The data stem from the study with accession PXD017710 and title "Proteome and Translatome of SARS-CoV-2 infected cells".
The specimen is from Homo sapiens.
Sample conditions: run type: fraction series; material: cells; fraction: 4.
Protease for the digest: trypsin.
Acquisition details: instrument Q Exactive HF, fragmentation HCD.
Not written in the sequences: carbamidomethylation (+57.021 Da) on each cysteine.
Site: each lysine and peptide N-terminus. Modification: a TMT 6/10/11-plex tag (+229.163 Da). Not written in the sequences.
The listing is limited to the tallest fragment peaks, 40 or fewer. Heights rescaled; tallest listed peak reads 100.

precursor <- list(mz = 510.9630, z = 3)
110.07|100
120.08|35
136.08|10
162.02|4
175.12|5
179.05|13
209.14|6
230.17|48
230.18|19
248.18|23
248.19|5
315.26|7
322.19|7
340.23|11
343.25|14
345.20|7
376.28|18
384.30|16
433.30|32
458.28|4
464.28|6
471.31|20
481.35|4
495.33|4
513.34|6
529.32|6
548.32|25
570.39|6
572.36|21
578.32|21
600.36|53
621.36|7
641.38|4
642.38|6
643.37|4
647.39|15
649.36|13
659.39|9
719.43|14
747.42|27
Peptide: IQEFHVDGK
Estimated confidence: 99%
Modifications: only the fixed ones
Calculated mass: 1529.8608 Da
Bonds covered: 8 of 8
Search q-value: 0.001
From protein: Probable helicase senataxin (SETX, Q7Z333)
Residues: 886-894
Organism: Homo sapiens
Residues the ladder does not order: none
Annotated peaks: imm(H) (110.07), imm(F) (120.08), whole tag (230.17), a1+ (315.26), b1+ (343.25), y1+ (376.28), y2+ (433.30), b2+ (471.31), y3+ (548.32), a3+ (572.36), b3+ (600.36), y4+ (647.39), a4+ (719.43), b4+ (747.42)